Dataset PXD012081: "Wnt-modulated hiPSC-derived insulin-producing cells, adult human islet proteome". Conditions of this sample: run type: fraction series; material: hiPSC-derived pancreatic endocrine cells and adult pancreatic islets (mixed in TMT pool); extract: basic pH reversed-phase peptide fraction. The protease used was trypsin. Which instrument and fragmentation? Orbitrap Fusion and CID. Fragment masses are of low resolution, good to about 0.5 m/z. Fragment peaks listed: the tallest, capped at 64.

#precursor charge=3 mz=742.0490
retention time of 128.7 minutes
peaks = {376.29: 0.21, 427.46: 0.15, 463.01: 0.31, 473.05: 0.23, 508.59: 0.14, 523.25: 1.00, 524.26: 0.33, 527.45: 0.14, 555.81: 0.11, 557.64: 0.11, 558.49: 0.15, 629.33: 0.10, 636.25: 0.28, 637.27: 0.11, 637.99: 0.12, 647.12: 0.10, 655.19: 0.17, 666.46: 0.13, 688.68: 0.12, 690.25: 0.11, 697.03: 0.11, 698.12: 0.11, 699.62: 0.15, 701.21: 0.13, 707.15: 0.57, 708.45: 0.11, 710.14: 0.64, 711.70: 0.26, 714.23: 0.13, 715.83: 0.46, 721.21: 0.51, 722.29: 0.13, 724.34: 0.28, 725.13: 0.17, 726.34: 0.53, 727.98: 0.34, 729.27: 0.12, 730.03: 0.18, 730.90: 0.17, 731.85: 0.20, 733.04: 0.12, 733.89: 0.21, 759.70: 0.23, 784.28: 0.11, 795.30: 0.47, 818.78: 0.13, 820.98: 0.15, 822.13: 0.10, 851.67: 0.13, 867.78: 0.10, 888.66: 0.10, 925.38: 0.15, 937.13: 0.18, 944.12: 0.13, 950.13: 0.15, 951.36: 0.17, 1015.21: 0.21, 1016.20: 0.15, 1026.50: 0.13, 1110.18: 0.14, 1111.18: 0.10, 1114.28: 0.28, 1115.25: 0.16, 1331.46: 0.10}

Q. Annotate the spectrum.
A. {"523.25": "y4+", "636.25": "y5+ +L", "707.15": "y6+ +A", "950.13": "y8+ +GW", "1110.18": "y9+ +C(+57.02)", "555.81": "y9++", "721.21": "y12++ +C(+57.02)AV", "655.19": "b4+", "784.28": "b5+ +E", "944.12": "b6+ +C(+57.02)", "1015.21": "b7+ +A", "1114.28": "b8+ +V", "557.64": "b8++", "1331.46": "b10+ +C(+57.02)G", "666.46": "b10++", "795.30": "b12++ +WA", "690.25": "y6-NH3+", "524.26": "y4+ isotope", "637.27": "y5+ isotope", "1016.20": "b7+ isotope", "1111.18": "y9+ isotope", "1115.25": "b8+ isotope"}

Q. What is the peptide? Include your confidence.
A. (+229.16)-LLAQEC(+57.02)AVC(+57.02)GWALPHNR
Match probability: 99%
Alternatives: -

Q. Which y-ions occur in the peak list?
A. y4, y5, y6, y8, y9 and y12.

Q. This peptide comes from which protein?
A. E3 ubiquitin-protein ligase RNF31 (RNF31, Q96EP0), residues 694 to 710.

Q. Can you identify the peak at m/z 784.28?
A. What appears at m/z 784.28 is b5+, namely the first 5 residues (LLAQE), charge 1+.

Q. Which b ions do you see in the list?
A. b4, b5, b6, b7, b8, b10 and b12.